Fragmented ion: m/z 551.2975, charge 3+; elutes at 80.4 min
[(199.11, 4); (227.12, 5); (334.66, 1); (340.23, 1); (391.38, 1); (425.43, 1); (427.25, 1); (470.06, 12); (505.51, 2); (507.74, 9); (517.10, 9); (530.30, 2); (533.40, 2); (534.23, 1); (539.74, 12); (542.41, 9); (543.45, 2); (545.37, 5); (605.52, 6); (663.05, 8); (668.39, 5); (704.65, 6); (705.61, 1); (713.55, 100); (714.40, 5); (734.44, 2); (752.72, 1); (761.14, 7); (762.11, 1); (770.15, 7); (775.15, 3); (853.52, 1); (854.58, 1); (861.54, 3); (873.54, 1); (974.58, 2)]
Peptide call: ILTDSINNLNEHLR
Certainty: 99%
Modifications: none; Calculated monoisotopic mass: 1650.8689 Da; Error: +1.1 ppm; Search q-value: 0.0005; Precursor neutral mass: 1650.871 Da
Peak annotations: 668.39: y(5); 505.51: y(8)++; 663.05: y(11)++; 713.55: y(12)++; 770.15: y(13)++; 227.12: b(2); 470.06: y(12)-H2O+++; 761.14: y(13)-H2O++; 507.74: y(13)-H2O+++; 199.11: a(2); 545.37: prec-H2O+++

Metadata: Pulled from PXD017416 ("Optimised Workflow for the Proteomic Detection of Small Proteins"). The biological source of the sample is Bacillus subtilis subsp. subtilis str. 168. Sample details: strain: 168 trp+; material: cells; extract: trypsin digest; method: LTQ Orbitrap Elite, CID. The digesting enzyme was trypsin. Note that fragmentation was by CID. Fragment tolerance: 0.5 m/z.